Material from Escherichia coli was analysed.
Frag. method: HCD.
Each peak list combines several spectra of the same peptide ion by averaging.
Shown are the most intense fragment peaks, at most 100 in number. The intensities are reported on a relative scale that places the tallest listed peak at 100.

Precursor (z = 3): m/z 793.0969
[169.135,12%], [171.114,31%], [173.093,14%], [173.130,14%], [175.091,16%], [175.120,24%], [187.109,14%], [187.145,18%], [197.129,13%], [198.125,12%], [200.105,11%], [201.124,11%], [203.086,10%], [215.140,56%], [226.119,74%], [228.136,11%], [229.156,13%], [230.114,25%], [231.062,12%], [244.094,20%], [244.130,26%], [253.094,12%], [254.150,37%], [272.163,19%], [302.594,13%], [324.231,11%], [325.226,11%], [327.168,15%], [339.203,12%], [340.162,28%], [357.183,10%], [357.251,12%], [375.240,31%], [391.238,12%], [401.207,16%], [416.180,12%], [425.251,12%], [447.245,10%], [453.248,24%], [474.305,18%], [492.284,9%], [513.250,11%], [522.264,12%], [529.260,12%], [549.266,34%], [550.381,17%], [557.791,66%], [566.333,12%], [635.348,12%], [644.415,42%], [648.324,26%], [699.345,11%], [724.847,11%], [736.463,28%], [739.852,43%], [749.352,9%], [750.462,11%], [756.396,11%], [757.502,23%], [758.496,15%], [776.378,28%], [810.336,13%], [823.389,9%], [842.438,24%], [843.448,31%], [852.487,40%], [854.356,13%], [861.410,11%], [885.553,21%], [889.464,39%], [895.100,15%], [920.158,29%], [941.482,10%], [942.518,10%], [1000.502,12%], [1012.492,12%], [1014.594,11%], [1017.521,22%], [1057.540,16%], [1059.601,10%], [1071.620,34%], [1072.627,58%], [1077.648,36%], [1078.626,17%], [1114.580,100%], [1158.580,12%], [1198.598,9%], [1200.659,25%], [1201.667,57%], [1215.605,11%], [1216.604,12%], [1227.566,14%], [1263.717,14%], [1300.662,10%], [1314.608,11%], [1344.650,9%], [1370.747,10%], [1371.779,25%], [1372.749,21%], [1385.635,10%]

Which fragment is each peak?
y5 = 549.266; y6 +V = 648.324; y7 +Q = 776.378; y8 +L = 889.464; y9 +Q = 1017.521; y10 +P = 1114.580; y10++ = 557.791; y11 +W = 1300.662; b2 +TA = 173.093; b4 +QD = 416.180; b5 +L = 529.260; b10 = 1077.648; b11 +W = 1263.717; y9-NH3 = 1000.502; int(PLL) = 324.231; int(PQL) = 339.203; int(QDL) = 357.183; int(PQLQV) = 566.333

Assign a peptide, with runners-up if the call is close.
TAQDLPKPLLWPQLQVSEGEK [0.99]